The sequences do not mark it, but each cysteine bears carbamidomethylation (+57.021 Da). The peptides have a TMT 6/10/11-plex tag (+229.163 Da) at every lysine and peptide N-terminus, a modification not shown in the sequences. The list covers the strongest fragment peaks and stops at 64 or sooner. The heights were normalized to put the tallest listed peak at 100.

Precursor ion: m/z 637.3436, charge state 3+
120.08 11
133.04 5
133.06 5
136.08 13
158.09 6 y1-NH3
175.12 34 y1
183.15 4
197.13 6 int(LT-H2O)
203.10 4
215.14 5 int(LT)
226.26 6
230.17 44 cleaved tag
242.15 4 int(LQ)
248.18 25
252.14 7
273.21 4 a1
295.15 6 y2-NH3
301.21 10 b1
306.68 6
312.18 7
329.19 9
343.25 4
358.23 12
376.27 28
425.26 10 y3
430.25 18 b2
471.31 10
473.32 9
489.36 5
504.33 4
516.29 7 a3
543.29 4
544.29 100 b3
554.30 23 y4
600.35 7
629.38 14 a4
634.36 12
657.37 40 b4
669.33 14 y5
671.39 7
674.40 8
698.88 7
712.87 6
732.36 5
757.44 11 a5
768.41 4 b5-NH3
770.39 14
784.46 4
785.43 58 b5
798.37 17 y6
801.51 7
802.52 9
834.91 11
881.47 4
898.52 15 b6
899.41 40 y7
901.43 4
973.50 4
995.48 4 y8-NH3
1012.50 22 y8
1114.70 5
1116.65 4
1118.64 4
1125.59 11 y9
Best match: AENLQLLTEN[+0.9840]ELHR (confidence 0.99)
Mods: deamidation on N10; Theoretical neutral mass: 1909.0108 Da; Precursor mass error: -1.0 ppm; Explained intensity: 64%; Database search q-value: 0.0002; Protein: Protein HEXIM1 (HEXIM1, O94992); Location: 334-347; Residues whose order the peaks leave open: L12-H13

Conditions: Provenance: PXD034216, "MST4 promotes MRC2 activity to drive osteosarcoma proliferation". The sample material stems from Homo sapiens. Recorded for this sample: strain: SaOS-2; material: osteosarcoma cells; tmt mix: MST4 overexpression and empty vector control, three replicates each. Cleavage enzyme: trypsin. MS/MS on Orbitrap Fusion, fragmentation by HCD.